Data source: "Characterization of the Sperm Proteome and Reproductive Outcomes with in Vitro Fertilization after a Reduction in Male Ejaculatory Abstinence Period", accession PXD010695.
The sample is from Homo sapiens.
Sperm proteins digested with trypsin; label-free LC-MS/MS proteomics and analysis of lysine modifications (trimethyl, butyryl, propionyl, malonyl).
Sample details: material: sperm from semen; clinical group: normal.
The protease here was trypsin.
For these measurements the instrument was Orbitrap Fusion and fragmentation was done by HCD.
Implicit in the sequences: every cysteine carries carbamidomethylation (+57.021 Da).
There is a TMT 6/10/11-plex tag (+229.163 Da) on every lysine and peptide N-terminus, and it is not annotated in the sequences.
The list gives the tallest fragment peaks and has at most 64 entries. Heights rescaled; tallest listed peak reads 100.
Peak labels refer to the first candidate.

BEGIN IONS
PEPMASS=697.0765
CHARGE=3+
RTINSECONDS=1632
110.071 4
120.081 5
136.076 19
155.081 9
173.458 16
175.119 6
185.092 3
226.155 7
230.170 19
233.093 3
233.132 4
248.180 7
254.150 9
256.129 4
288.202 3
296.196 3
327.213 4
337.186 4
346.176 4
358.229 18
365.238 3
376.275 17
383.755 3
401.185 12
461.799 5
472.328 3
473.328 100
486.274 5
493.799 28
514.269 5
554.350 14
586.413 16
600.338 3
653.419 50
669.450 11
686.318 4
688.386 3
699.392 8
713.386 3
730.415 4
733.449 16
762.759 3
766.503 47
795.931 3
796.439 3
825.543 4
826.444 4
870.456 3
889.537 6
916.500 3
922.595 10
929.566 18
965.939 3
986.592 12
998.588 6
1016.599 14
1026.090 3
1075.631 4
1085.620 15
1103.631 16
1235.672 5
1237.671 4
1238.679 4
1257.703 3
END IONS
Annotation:
ion	m/z
y1 +K	376.275
y2 +P	473.328
y3 +L	586.413
y4 +M(+15.99)	733.449
y6 +GV	889.537
y7 +P	986.592
y7 2+	493.799
b1 +Q	358.229
b3 +PV	554.350
b4 +V	653.419
b5 +I	766.503
b6 +Y	929.566
b7 +S	1016.599
b8 +S	1103.631
b10 +PG	1257.703
y4-CH4SO	669.450
y6-CH4SO	825.543
y7-CH4SO	922.595
y7-CH4SO 2+	461.799
b7-H2O	998.588
b8-H2O	1085.620
a8	1075.631
int. PG	155.081
int. SP	185.092
int. PGV	254.150
int. PVV	296.196
int. PGVM(+15.99)	401.185
int. PGVM(+15.99)L	514.269
Imm-Y	136.076
whole tag	230.170
Hits:
  QPVVIYSSPGVM(+15.99)LPK [99%]
Mods: oxidation on M12 | Molecular formula: C91[13C]8H163N19[15N]2O25S | Error: +0.9 ppm | Explained intensity: 78% | Bond coverage: 13 of 14 | Source protein: Carnitine O-acetyltransferase (CRAT, P43155) | Protein positions: 112-126 | Residues whose order the peaks leave open: P2-V3